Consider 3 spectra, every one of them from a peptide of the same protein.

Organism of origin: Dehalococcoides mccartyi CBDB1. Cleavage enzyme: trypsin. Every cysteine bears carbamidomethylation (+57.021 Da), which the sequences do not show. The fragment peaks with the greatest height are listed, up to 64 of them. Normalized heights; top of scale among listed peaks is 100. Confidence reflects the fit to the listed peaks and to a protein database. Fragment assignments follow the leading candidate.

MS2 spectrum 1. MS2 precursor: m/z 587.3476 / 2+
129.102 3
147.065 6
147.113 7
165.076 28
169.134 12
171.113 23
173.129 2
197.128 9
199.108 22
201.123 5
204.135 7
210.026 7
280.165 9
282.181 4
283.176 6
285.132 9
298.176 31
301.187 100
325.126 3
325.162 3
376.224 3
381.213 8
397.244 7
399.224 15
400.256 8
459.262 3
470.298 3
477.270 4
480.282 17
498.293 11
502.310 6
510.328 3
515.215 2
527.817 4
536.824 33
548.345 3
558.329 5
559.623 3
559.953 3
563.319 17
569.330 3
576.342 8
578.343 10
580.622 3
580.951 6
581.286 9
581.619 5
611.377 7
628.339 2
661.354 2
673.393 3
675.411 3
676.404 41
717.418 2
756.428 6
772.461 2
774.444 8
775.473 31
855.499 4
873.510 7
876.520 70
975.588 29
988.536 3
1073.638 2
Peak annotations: y1 +K (147.113), y2 +G (204.135), y3 +P (301.187), y4 +V (400.256), y5 +Y (563.319), y6 +I (676.404), y7 +V (775.473), y8 +T (876.520), y9 +V (975.588), y10^2 +P (536.824), b2 +TP (199.108), b3 +V (298.176), b4 +T (399.224), b5 +V (498.293), b6 +I (611.377), b7 +Y (774.444), b8 +V (873.510), y1-18 (129.102), y3-18 (283.176), y10-18^2 (527.817), b3-18 (280.165), b4-18 (381.213), b5-18 (480.282), b7-18 (756.428), b8-18 (855.499), a2 (171.113), a5 (470.298), precursor-18^2 (578.343), PV-28 internal (169.134), VT-28 internal (173.129), PV internal (197.128), VT internal (201.123), VIY internal (376.224), PVTV internal (397.244), TVIY internal (477.270), PVTVI internal (510.328), PVTVIY internal (673.393)
Candidate: TPVTVIYVPGK
Assignment confidence: firm, 99%

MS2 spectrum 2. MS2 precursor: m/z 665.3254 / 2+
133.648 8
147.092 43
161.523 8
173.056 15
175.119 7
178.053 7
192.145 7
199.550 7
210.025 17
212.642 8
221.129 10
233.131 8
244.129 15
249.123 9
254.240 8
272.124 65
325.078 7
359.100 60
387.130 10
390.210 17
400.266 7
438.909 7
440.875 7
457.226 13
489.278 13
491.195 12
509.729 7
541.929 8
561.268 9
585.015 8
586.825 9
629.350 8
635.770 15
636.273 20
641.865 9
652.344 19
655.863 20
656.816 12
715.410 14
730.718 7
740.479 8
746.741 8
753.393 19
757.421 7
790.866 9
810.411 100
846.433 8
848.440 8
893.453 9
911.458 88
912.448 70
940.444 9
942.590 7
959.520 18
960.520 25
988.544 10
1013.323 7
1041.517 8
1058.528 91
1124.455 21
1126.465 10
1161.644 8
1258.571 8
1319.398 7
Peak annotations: y1 +R (175.119), y3 +TN (390.210), y4 +V (489.278), y5 +Y (652.344), y6 +T (753.393), y7 +G (810.411), y8 +T (911.458), y9 +F (1058.528), b2 +DG (173.056), b3 +V (272.124), b9 (940.444), y8-18 (893.453), a3 (244.129), a9 (912.448), precursor-17^2 (656.816), FT-28 internal (221.129), FT internal (249.123)
Candidate: DGVFTGTYVTNR
Assignment confidence: firm, 99%

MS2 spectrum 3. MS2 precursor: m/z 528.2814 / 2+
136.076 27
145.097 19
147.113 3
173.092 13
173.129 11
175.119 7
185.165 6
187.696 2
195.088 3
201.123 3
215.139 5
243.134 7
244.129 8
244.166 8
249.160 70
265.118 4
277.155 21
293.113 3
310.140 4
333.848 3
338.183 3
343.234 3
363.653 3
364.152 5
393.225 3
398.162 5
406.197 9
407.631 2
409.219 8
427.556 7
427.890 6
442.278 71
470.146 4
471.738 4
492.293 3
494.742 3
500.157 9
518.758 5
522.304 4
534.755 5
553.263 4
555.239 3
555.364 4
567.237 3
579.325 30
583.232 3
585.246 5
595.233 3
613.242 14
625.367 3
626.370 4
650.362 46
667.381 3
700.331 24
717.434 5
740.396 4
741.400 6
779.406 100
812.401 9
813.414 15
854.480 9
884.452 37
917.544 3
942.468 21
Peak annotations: y1 +R (175.119), y2 +Y (338.183), y3 +A (409.219), y4 +L (522.304), y5 +G (579.325), y6 +A (650.362), y7 +E (779.406), y8 +Y (942.468), y8^2 (471.738), b2 +LY (277.155), b3 +E (406.197), a2 (249.160), YE-28 internal (265.118), YE internal (293.113), YEA internal (364.152), imm Y (136.076)
Candidate: LYEAGLAYR
Assignment confidence: firm, 99%
Probable second peptide in the scan: TAAIFNYEK [z=2] - y1 (147.113), b2 (173.092), b3 (244.129), y4 (553.263), y5 (700.331), y6 (813.414), y7 (884.452)

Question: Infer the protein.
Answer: Leucine--tRNA ligase (leuS, Q3ZWQ1).

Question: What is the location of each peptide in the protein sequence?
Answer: LYEAGLAYR (143-151), DGVFTGTYVTNR (304-315), TPVTVIYVPGK (796-806).

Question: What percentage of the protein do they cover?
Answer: 32 of 813 residues, which is 4%.